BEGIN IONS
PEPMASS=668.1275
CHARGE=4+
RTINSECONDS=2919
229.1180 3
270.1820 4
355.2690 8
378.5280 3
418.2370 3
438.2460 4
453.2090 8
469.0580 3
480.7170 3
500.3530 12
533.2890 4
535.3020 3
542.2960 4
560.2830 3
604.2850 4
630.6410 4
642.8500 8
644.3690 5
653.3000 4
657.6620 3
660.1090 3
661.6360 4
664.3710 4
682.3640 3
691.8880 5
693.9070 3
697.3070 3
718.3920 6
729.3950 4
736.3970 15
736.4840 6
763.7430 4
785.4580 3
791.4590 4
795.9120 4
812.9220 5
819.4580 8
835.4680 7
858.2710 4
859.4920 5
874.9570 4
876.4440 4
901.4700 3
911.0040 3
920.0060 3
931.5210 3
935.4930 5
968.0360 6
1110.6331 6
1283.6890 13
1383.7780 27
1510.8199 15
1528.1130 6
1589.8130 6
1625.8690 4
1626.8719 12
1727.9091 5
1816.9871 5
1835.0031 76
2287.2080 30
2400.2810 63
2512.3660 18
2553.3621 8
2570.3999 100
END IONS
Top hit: VGLLTDHVPLNQVSSHLTEELIVR - firm, 99%
Mods: none
Elemental formula: C118H197N33O37
Calculated monoisotopic mass: 2668.4548 Da
Error: +9.8 ppm
Matched intensity: 64%
Bond coverage: 12 of 23
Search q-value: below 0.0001
Protein: 4-hydroxythreonine-4-phosphate dehydrogenase (SAMN05444388_111148, A0A1M5TIW6)
Protein positions: 163-186
Precursor neutral mass: 2668.481 Da
Order not shown by the fragments: G2-L3, D6-H7, P9-L10, S14-L17, T18-E20, L21-R24
Ions assigned: b(3) = 270.1820, b(8)^2 = 418.2370, int. TDHV = 453.2090, y(4) = 500.3530, y(14)^3 = 542.2960, b(12)^2 = 644.3690, y(12)^2 = 691.8880, b(7)-H2O = 718.3920, y(19)^3 = 729.3950, b(7) = 736.3970, y(14)^2 = 812.9220, b(8) = 835.4680, y(7) = 859.4920, y(11) = 1283.6890, y(13) = 1510.8199, y(16)-H2O = 1816.9871, y(16) = 1835.0031, y(20) = 2287.2080, y(21) = 2400.2810, y(23)-NH3 = 2553.3621, y(23) = 2570.3999

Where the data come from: The biological source of the sample is Flavobacterium johnsoniae. The protease used was trypsin. The mass spectrometer was timsTOF Pro.